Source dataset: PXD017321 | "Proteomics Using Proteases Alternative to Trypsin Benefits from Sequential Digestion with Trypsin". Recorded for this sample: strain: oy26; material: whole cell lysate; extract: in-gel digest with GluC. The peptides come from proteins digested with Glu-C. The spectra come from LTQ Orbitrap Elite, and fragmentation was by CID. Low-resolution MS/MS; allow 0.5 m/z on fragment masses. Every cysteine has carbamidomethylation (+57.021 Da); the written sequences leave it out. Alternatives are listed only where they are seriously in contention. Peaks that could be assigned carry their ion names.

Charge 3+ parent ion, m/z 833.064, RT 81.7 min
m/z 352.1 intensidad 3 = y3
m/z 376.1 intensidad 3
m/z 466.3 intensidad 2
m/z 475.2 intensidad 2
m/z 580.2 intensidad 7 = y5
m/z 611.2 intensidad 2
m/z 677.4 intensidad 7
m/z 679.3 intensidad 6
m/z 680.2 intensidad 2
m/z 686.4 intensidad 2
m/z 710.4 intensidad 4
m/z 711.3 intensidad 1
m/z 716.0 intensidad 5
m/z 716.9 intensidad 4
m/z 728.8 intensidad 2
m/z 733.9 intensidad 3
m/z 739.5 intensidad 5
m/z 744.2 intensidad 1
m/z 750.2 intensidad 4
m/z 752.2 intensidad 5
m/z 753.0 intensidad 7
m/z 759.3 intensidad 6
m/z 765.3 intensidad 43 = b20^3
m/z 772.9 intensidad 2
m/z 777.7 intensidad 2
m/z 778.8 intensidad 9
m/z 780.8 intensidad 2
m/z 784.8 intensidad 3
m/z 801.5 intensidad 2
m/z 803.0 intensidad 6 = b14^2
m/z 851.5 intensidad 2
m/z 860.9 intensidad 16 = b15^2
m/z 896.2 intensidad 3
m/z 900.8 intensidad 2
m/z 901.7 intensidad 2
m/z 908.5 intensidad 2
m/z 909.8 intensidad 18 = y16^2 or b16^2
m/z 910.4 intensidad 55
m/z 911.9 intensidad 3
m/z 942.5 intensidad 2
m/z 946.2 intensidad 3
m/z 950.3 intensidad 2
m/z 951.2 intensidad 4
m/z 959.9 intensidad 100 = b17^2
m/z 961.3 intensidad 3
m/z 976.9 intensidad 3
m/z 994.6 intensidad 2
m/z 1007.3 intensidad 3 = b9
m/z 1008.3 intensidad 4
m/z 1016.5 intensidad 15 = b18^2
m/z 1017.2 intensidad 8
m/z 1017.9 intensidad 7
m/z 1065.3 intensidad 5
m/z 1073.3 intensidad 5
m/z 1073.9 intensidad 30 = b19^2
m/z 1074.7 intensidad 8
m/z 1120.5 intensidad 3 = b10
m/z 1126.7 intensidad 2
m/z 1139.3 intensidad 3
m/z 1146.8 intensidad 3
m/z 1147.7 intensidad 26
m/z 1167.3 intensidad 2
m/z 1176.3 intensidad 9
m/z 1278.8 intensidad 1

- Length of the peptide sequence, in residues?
  A total of 22 residues.

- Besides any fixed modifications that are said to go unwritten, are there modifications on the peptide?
  No reportable modification.

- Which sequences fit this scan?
  1. YTHGYGNDVLVQRTDVVNNFGE	confident, 99%

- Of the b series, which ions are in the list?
  b9, b10, b14, b15, b17, b18, b19 and b20.